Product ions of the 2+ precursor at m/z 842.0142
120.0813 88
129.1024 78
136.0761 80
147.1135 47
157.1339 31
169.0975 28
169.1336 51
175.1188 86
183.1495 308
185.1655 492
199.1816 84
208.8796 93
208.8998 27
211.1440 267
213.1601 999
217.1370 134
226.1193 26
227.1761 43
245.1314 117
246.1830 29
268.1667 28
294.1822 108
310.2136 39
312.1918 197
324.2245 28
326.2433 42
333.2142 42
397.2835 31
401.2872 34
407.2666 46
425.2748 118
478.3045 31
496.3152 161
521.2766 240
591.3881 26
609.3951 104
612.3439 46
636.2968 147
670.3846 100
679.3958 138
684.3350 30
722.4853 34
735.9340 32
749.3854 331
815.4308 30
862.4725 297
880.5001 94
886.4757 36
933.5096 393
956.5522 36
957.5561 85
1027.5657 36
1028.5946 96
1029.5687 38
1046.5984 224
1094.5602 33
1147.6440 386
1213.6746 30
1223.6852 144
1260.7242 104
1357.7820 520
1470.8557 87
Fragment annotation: y1+ at 147.1135, y2+ at 246.1830, y3+ at 333.2142, y5+ at 521.2766, y6+ at 636.2968, y7+ at 749.3854, y8+ at 862.4725, y9+ at 933.5096, y10+ at 1046.5984, y11+ at 1147.6440, y12+ at 1260.7242, y13+ at 1357.7820, y13++ at 679.3958, y14+ at 1470.8557, y14++ at 735.9340, b2+ at 213.1601, b3+ at 326.2433, y1-H2O+ at 129.1024, y10-H2O+ at 1028.5946, y10-NH3+ at 1029.5687, y13-H2O++ at 670.3846, a2+ at 185.1655, int. LP-CO at 183.1495, int. IL-CO at 199.1816, int. LP at 211.1440, int. IL at 227.1761, int. PLT-H2O at 294.1822, int. VLP at 310.2136, int. PLT at 312.1918, int. LPLT at 425.2748, int. PLTLA at 496.3152, int. PLTLAI at 609.3951
Candidate peptides:
  IVLPLTLAILDGMSVK (99%)
Formula: C78H139N17O21S; Explained intensity: 80%; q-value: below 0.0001

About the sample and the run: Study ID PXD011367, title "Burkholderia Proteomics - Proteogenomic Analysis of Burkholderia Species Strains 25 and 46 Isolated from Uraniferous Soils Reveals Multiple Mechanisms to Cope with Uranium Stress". Sample source (organism): Burkholderia sp. H5.7(2011). The sample: strain: SRS-46; genome: SAMN08567954; material: cells; treatment: untreated (no uranium); dose: 0 µM uranium; time: 1 day; medium: 4 M medium with 0.04% yeast extract. The proteins were cleaved with trypsin. The mass spectrometer used for acquisition was Q Exactive.